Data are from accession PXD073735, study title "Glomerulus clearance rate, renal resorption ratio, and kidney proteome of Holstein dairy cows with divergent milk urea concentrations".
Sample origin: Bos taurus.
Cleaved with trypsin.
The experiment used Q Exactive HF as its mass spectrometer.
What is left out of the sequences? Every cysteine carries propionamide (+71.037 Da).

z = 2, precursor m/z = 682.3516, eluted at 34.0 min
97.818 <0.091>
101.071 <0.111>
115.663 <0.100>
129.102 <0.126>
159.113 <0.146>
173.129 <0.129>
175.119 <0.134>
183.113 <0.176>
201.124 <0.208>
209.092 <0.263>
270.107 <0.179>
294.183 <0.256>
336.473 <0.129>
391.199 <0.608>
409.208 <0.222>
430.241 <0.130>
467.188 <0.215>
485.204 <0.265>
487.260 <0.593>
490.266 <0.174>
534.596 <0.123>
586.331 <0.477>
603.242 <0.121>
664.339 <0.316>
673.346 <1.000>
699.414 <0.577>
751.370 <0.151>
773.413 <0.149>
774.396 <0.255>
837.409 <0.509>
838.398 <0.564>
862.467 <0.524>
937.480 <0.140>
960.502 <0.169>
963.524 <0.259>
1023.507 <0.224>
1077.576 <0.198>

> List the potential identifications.
QGTNTYLVGTGPR
Assignment confidence: 0.99
Competing matches: none close

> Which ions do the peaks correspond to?
175.119: y1 | 430.241: y4 | 487.260: y5 | 586.331: y6 | 699.414: y7 | 963.524: y9 | 1077.576: y10 | 270.107: b3-17 | 485.204: b5-17 | 101.071: a1 | 673.346: prec-18^2+